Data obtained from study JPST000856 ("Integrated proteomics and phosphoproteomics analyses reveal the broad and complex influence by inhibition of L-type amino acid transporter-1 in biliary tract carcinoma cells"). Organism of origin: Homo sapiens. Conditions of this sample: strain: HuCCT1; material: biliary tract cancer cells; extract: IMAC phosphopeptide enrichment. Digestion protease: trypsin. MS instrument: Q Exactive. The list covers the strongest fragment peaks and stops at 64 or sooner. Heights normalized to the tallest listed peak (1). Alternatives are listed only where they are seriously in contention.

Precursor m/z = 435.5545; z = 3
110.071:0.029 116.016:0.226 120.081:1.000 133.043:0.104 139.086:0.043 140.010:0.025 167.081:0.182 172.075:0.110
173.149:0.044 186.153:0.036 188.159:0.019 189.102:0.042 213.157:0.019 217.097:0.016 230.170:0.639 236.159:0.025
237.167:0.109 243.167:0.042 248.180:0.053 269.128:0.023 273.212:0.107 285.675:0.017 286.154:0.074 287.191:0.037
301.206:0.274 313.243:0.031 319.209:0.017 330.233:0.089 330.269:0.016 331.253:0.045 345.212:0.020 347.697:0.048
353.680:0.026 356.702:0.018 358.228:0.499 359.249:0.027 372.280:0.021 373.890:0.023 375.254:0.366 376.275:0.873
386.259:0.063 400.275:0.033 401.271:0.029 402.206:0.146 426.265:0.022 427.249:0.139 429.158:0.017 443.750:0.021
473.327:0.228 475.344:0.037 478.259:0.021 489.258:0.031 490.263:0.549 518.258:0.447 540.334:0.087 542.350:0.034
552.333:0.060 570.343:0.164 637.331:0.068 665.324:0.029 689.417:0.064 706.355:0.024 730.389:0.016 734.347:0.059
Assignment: (tmt)-AGC(cam)FS(ph)PK(tmt), probability 0.99
Precursor error: +1.2 ppm; Bonds covered: 6 of 6; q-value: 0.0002; Source protein: Rho GTPase-activating protein 11A (ARHGAP11A, Q6P4F7); Organism: Homo sapiens; Neutral mass: 1303.642 Da; Residues whose order the peaks leave open: none
Peak identities:
376.28	y(1)
473.33	y(2)
237.17	y(2)++
301.21	b(1)
358.23	b(2)
518.26	b(3)
665.32	b(4)
359.25	y(1)-NH3
542.35	y(3)-H3PO4
689.42	y(4)-H3PO4
345.21	y(4)-H3PO4++
734.35	b(5)-H3PO4
273.21	a(1)
330.23	a(2)
490.26	a(3)
637.33	a(4)
120.08	Imm-F
133.04	Imm-C(cam)
230.17	intact tag